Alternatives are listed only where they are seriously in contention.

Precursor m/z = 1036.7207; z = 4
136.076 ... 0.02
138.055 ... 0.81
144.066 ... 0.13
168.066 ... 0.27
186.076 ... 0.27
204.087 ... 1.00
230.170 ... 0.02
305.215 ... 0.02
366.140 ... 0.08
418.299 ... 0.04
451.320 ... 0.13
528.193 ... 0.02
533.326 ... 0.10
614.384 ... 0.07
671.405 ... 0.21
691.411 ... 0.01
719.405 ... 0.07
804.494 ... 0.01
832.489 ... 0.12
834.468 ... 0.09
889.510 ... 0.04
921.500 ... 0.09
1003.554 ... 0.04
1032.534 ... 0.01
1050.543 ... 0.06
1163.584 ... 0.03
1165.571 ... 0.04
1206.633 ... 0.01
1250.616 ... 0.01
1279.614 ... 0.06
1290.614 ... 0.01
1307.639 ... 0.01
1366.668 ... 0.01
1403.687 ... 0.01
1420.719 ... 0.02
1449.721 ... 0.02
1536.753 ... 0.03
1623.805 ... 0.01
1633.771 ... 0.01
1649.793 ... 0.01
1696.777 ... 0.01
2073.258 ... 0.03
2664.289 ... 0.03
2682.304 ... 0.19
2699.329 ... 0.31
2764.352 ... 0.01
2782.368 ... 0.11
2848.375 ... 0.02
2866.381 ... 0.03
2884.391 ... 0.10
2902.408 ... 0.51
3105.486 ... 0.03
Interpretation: [TMTpro]-LDWLGNC[Carbamidomethyl]SGLNDESYGYK[TMTpro] carrying about 1445 Da of N-glycan of unsettled composition (highly likely, 90%)
Neutral mass: 4142.854 Da
Fragment annotation:
136.076 ... 0.02 immonium Y
138.055 ... 0.81 HexNAc fragment oxonium
144.066 ... 0.13 HexNAc fragment oxonium
168.066 ... 0.27 HexNAc-2H2O oxonium
186.076 ... 0.27 HexNAc-H2O oxonium
204.087 ... 1.00 HexNAc oxonium
230.170 ... 0.02 unassigned
305.215 ... 0.02 whole tag
366.140 ... 0.08 HexHexNAc oxonium
418.299 ... 0.04 b1
451.320 ... 0.13 y1
528.193 ... 0.02 Hex2HexNAc oxonium
533.326 ... 0.10 b2
614.384 ... 0.07 y2
671.405 ... 0.21 y3
691.411 ... 0.01 a3
719.405 ... 0.07 b3
804.494 ... 0.01 a4
832.489 ... 0.12 b4
834.468 ... 0.09 y4
889.510 ... 0.04 b5
921.500 ... 0.09 y5
1003.554 ... 0.04 b6
1032.534 ... 0.01 y6-18
1050.543 ... 0.06 y6
1163.584 ... 0.03 b7
1165.571 ... 0.04 y7
1206.633 ... 0.01 unassigned
1250.616 ... 0.01 b8
1279.614 ... 0.06 y8
1290.614 ... 0.01 b9-17
1307.639 ... 0.01 b9
1366.668 ... 0.01 unassigned
1403.687 ... 0.01 b10-17
1420.719 ... 0.02 b10
1449.721 ... 0.02 y10
1536.753 ... 0.03 y11
1623.805 ... 0.01 unassigned
1633.771 ... 0.01 unassigned
1649.793 ... 0.01 b12
1696.777 ... 0.01 y12
2073.258 ... 0.03 unassigned
2664.289 ... 0.03 unassigned
2682.304 ... 0.19 unassigned
2699.329 ... 0.31 Y0
2764.352 ... 0.01 unassigned
2782.368 ... 0.11 unassigned
2848.375 ... 0.02 unassigned
2866.381 ... 0.03 unassigned
2884.391 ... 0.10 unassigned
2902.408 ... 0.51 Y1
3105.486 ... 0.03 Y2

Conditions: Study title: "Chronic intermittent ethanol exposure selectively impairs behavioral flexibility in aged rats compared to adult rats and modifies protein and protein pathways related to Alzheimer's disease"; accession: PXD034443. The sample was obtained from Rattus norvegicus. Experimental condition: material: hippocampus; time: young adult (8 weeks old at start); tmt mix: ethanol gavage and water gavage rats; fraction: 4. Protease used: trypsin. Acquisition was done on Q Exactive HF.